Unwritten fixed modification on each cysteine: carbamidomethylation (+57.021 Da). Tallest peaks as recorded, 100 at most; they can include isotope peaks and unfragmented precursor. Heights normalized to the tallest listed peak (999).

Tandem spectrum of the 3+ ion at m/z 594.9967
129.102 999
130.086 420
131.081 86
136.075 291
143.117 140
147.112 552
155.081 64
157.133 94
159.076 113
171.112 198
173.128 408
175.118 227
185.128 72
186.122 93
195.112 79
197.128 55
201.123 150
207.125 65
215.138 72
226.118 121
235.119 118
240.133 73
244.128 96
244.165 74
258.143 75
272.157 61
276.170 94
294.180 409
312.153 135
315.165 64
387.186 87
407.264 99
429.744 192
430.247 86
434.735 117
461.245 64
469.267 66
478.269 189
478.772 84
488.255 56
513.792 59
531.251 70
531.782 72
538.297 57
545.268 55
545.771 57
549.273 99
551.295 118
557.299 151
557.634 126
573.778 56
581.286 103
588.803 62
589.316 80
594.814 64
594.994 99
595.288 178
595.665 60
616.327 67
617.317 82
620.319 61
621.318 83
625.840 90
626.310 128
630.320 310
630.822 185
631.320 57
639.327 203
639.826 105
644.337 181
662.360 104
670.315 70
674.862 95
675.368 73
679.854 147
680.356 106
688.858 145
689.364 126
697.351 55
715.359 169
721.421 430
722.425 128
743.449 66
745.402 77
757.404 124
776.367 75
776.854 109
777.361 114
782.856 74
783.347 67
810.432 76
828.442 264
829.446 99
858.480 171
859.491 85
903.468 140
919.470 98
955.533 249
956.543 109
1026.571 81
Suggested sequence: LGTDKEIAPHGGTVLFK [0.99]
Modifications: none
Theoretical neutral mass: 1781.9676 Da
Error: +0.4 ppm
Intensity explained: 70%
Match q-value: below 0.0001
From protein: ACT domain-containing protein (PHATRDRAFT_45408, B7FXL0)
Position in protein: 152-168
Precursor neutral mass: 1781.968 Da
Stretches of unproven order: E6-I7
Annotated peaks:
| m/z | ion |
|---|---|
| 147.112 | y_1+ +K |
| 294.180 | y_2+ +F |
| 407.264 | y_3+ +L |
| 721.421 | y_7+ |
| 858.480 | y_8+ +H |
| 429.744 | y_8++ |
| 955.533 | y_9+ +P |
| 478.269 | y_9++ |
| 1026.571 | y_10+ +A |
| 513.792 | y_10++ |
| 538.297 | y_15+++ |
| 557.299 | y_16+++ +G |
| 171.112 | b_2+ +LG |
| 272.157 | b_3+ +T |
| 387.186 | b_4+ +D |
| 258.143 | b_5++ +K |
| 757.404 | b_7+ +EI |
| 828.442 | b_8+ +A |
| 531.782 | b_10++ +PH |
| 588.803 | b_12++ +GG |
| 639.327 | b_13++ +T |
| 688.858 | b_14++ +V |
| 745.402 | b_15++ +L |
| 129.102 | y_1-H2O+ |
| 130.086 | y_1-NH3+ |
| 276.170 | y_2-H2O+ |
| 469.267 | y_9-H2O++ |
| 625.840 | y_12-H2O++ |
| 626.310 | b_6-H2O+ |
| 810.432 | b_8-H2O+ |
| 630.320 | b_13-H2O++ |
| 679.854 | b_14-H2O++ |
| 143.117 | a_2+ |
| 244.165 | a_3+ |
| 589.316 | parent-NH3+++ |
| 594.994 | parent+++ |
| 131.081 | GT-CO internal |
| 157.133 | IA-CO internal |
| 159.076 | GT internal |
| 173.128 | TV-CO internal |
| 185.128 | IA internal |
| 201.123 | TV internal |
| 207.125 | PH-CO internal |
| 235.119 | PH internal |
| 244.128 | DK internal |
| 315.165 | GGTV internal |
| 549.273 | PHGGTV internal |
| 430.247 | y_8++ 13C |
| 478.772 | y_9++ 13C |
| 557.634 | y_16+++ 13C |
| 630.822 | b_13-H2O++ 13C |
| 631.320 | b_13-H2O++ 13C2 |
| 639.826 | b_13++ 13C |
| 680.356 | b_14-H2O++ 13C |
| 689.364 | b_14++ 13C |
| 722.425 | y_7+ 13C |
| 829.446 | b_8+ 13C |
| 859.491 | y_8+ 13C |
| 956.543 | y_9+ 13C |

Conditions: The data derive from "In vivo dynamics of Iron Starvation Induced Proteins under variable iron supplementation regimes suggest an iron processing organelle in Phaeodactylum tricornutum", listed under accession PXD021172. Source species: Phaeodactylum tricornutum. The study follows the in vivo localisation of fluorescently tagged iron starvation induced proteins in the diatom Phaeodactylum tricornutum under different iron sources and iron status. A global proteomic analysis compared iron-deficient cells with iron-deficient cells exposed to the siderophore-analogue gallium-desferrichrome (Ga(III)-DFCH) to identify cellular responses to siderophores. Sample conditions: material: cells. For digestion, trypsin was used. The data come from Q Exactive Plus.